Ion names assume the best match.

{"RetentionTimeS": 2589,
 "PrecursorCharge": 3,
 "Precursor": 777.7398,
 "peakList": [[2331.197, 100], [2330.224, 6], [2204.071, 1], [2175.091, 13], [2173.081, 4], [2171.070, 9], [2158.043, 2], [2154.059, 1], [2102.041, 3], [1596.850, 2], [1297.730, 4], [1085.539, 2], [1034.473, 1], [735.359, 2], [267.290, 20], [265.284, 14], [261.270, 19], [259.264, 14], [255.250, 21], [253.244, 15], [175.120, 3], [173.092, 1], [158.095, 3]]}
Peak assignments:
| m/z | ion |
|---|---|
| 175.12 | y1 +R |
| 735.36 | y7 |
| 1034.47 | y10 +PSD |
| 1297.73 | b9 |
| 1596.85 | b12 +PSD |
| 158.10 | y1-NH3 |
| 2331.20 | parent |
Hits: {"(tmtpro)-GSSGGSGAK(tmtpro)PSDTASEATR": "possible, 60%", "anything else": "possible, 40%"}
Observed mass: 2330.198 Da

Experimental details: Sampled organism(s): Cricetulus griseus. The sample was digested using trypsin. Spectra from timsTOF Pro.